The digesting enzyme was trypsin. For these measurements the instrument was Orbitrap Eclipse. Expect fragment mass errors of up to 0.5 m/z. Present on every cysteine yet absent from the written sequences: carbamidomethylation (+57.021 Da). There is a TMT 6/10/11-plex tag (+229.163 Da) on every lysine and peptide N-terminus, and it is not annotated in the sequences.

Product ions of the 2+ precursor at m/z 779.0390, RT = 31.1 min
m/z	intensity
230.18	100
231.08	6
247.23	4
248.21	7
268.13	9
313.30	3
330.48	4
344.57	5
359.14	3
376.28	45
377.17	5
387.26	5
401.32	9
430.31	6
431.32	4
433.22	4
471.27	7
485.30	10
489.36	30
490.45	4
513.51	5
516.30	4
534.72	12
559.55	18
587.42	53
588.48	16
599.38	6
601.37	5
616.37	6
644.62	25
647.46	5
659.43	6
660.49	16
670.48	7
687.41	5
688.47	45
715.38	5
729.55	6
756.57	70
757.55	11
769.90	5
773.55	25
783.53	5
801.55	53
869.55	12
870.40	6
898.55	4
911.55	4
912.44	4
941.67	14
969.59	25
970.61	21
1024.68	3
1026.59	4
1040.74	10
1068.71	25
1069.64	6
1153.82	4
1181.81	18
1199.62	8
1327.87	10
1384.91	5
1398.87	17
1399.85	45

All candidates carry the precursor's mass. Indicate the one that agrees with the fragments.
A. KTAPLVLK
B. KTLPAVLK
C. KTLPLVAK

Option: B; peptide: KTLPAVLK. Matched b and y ions per candidate: 12 for A, 16 for B and 11 for C.

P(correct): 0.99
Fragment annotation: {"376.28": "y1", "489.36": "y2", "659.43": "y4", "330.48": "y4 2+", "756.57": "y5", "869.55": "y6", "970.61": "y7", "587.42": "b1", "688.47": "b2", "801.55": "b3", "898.55": "b4", "969.59": "b5", "485.30": "b5 2+", "1068.71": "b6", "1181.81": "b7", "471.27": "y2-H2O", "670.48": "b2-H2O", "783.53": "b3-H2O", "559.55": "a1", "660.49": "a2", "773.55": "a3", "941.67": "a5", "1040.74": "a6", "1153.82": "a7", "377.17": "y1 isotope", "490.45": "y2 isotope", "757.55": "y5 isotope", "870.40": "y6 isotope", "1069.64": "b6 isotope"}